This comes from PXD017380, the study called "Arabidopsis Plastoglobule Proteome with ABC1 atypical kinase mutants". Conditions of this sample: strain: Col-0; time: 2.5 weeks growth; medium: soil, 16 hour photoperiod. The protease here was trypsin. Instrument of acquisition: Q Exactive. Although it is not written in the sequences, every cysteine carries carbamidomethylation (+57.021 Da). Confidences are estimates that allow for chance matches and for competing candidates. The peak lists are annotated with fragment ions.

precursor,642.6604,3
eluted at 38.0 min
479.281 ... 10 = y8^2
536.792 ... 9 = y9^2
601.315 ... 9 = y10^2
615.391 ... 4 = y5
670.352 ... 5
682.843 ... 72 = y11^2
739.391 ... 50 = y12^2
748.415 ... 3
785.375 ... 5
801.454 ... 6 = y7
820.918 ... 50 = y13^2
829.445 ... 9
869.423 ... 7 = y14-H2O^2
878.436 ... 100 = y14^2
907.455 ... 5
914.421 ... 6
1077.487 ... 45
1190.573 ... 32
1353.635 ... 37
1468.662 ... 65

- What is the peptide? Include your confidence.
  * GLDYIYEDRGEVLDLR, confident

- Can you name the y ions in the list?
  y5, y7, y8, y9, y10, y11, y12, y13 and y14.

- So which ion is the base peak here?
  The peak at m/z 878.436 comes from y14^2, that is, the last 14 residues (DYIYEDRGEVLDLR), charge 2+.

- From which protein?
  NAD(P)H-quinone oxidoreductase subunit O, chloroplastic (ndhO, Q9S829), residues 105 to 120 (not unique: other genes encoding it, 2).

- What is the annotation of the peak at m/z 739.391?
  The ion y12^2 accounts for m/z 739.391: the last 12 residues (IYEDRGEVLDLR), charge 2+.